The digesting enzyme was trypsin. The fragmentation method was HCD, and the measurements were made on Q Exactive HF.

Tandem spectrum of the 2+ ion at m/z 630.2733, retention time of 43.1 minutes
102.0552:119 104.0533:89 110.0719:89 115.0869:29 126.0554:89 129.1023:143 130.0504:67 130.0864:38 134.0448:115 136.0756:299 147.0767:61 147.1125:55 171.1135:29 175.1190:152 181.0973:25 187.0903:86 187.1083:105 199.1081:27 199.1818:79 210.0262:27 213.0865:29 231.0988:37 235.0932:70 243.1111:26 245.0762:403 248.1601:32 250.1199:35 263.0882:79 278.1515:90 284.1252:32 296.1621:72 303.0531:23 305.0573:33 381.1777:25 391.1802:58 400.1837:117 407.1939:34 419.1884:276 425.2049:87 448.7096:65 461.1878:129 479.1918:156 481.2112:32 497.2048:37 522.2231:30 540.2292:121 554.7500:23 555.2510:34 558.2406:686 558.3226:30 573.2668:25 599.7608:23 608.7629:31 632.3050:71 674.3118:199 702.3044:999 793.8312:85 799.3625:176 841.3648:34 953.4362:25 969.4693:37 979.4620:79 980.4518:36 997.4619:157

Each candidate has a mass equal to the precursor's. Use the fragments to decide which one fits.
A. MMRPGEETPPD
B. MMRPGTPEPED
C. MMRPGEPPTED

Which one? C, MMRPGEPPTED.

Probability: 99%
Matched peaks:
102.0552	imm. E
104.0533	imm. M
134.0448	y1
171.1135	int PT-CO
181.0973	int PT-H2O
199.1081	int PT
213.0865	int TE-H2O
231.0988	int TE
235.0932	a2
245.0762	b2-H2O
263.0882	b2
278.1515	int PPT-H2O
284.1252	int PGE
296.1621	int PPT
381.1777	int PGEP
391.1802	b7-H2O 2+
400.1837	b7 2+
419.1884	b3
425.2049	int EPPT
448.7096	b8 2+
461.1878	y4
540.2292	y5-H2O
554.7500	b10-H2O 2+
555.2510	b5-H2O
558.2406	y5
573.2668	b5
674.3118	a6
702.3044	b6
799.3625	b7
841.3648	y8
969.4693	a9
997.4619	b9